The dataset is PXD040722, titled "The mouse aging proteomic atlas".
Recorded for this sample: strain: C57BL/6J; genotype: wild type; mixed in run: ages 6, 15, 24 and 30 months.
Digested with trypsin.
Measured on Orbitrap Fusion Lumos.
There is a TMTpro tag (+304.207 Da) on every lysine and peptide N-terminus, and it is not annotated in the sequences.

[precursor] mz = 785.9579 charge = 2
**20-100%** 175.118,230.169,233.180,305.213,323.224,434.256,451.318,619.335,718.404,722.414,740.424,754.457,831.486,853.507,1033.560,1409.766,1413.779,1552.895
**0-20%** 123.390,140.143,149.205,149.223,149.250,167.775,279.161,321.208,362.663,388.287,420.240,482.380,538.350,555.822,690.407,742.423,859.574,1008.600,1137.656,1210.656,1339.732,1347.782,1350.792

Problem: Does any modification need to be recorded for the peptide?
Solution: Yes, report oxidation on W6.

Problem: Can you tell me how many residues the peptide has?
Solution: It has 8 residues.

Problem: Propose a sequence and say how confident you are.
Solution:
- EANVIW(ox)SK | strong

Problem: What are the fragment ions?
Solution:
cleaved tag	305.213
b1	434.256
y1	451.318
y2	538.350
b3	619.335
a4	690.407
b4	718.404
y3-H2O	722.414
y3	740.424
b5	831.486
y4	853.507
b6	1033.560
y7	1137.656

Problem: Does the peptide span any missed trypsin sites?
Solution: Count: 0.

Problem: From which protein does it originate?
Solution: Titin (Ttn, A2ASS6), residues 13301 to 13308.

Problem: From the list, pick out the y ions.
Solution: y1, y2, y3, y4 and y7.